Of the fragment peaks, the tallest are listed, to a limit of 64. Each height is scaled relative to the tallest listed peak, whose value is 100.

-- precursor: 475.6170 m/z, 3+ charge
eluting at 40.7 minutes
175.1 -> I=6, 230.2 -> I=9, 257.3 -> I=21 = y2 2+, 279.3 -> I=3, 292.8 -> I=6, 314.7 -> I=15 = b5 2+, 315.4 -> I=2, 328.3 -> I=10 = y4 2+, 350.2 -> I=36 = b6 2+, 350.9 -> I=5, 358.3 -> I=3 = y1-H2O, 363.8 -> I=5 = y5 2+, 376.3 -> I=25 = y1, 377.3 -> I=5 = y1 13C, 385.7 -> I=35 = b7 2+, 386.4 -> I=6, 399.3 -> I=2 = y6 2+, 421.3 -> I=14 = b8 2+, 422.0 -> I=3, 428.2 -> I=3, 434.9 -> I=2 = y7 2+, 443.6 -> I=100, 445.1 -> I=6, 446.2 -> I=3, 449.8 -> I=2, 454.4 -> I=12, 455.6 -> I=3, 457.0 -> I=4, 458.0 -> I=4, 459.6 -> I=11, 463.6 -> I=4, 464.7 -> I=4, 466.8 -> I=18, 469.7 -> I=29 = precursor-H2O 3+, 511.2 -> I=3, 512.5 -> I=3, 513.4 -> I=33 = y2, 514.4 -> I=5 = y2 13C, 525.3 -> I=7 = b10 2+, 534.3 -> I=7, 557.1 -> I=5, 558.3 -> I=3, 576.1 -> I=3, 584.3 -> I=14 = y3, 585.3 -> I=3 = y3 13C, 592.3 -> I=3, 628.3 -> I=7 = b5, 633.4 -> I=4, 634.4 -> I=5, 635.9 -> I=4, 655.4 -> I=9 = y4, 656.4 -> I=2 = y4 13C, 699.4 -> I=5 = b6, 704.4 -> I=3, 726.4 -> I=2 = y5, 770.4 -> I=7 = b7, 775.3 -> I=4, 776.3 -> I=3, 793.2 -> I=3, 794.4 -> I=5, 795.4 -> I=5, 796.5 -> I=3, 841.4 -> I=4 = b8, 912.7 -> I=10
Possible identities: {"[TMT6plex]-AAGQAAAAAHK[TMT6plex]": 0.99}
Modifications: a TMT 6/10/11-plex tag on the N-terminus and a TMT 6/10/11-plex tag on K11; Molecular formula: C56[13C]8H107N17[15N]2O17; Monoisotopic mass: 1423.8301 Da; Precursor error: -0.7 ppm; Explained intensity: 51%; Bond coverage: 7 of 10; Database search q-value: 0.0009

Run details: Species of origin: Paratrimastix pyriformis. The sample: material: cells; tmt channels: differential centrifugation subcellular fractions (LOPIT). The digestion used trypsin. Peptides were fragmented with CID and the spectra were recorded on Orbitrap Fusion. MS2 resolution: low (0.5 m/z tolerance).